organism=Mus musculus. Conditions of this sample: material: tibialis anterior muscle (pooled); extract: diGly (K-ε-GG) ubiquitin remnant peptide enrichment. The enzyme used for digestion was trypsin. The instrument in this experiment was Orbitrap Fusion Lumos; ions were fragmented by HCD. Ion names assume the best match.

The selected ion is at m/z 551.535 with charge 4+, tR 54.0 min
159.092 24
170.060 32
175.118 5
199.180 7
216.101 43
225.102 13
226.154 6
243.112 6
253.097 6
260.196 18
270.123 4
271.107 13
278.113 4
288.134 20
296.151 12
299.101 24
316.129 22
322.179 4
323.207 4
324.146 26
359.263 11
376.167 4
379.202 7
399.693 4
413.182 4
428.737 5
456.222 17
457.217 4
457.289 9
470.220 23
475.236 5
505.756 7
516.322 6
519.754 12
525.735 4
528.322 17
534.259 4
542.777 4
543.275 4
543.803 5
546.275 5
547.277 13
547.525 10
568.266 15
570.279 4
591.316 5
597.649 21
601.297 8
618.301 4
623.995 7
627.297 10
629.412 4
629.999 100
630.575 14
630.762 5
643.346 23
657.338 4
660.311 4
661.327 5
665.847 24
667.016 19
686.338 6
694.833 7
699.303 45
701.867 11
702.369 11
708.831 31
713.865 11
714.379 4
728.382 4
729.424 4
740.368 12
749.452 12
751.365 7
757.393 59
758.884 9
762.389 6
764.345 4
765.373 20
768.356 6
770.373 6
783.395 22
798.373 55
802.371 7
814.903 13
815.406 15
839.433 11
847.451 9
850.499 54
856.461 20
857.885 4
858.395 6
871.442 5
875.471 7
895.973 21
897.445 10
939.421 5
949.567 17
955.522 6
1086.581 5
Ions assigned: 260.20 = y2 | 359.26 = y3 | 749.45 = y6 | 850.50 = y7 | 949.57 = y8 | 701.87 = y13²⁺ | 783.40 = y14²⁺ | 847.45 = y15²⁺ | 895.97 = y16²⁺ | 597.65 = y16³⁺ | 630.00 = y17³⁺ | 316.13 = b2 | 413.18 = b3 | 686.34 = b18³⁺ | 288.13 = a2 | 547.28 = p-NH3⁴⁺ | 323.21 = int PPK | 601.30 = int PPKYD | 159.09 = imm(W) | 547.53 = p-NH3⁴⁺ isotope | 702.37 = y13²⁺ isotope
Proposed peptides:
1. WEPPKYDGGSHVTNYIVLK 99%
Modifications: none | Chemical formula: C103H151N25O29 | Monoisotopic mass: 2202.1110 Da | Explained intensity: 32% | Bonds covered: 11 of 18 | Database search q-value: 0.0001 | Protein's organism: Mus musculus | Order not shown by the fragments: W1-E2, D7-H11, N14-I16
Looks chimeric with: HWPFMVVNDAGRPK/3 at m/z 551.95, with 324.15 = b2 | 457.29 = y4 | 528.32 = y5 | 568.27 = b4 | 643.35 = y6 | 699.30 = b5 | 757.39 = y7 | 798.37 = b6 | 856.46 = y8 | 897.45 = b7 | 955.52 = y9